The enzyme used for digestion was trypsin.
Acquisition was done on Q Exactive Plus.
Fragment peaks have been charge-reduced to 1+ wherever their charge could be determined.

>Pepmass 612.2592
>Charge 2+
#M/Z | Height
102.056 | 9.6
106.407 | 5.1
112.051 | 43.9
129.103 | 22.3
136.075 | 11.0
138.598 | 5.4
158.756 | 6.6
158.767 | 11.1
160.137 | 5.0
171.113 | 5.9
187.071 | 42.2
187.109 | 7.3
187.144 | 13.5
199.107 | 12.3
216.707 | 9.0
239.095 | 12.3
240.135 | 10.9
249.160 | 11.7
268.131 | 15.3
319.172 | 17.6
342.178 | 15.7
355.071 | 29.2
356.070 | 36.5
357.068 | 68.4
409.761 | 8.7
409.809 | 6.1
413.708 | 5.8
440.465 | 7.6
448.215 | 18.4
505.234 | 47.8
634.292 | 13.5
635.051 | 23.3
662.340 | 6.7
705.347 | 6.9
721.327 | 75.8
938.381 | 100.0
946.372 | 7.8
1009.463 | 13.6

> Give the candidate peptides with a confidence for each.
EGVGC[+57.0215]SWESGR
Estimated confidence: 99%

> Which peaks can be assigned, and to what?
319.172 → y3+
448.215 → y4+
634.292 → y5+
721.327 → y6+
938.381 → y8+
187.071 → b2+
268.131 → b3-H2O+
102.056 → a1+

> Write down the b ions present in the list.
b2.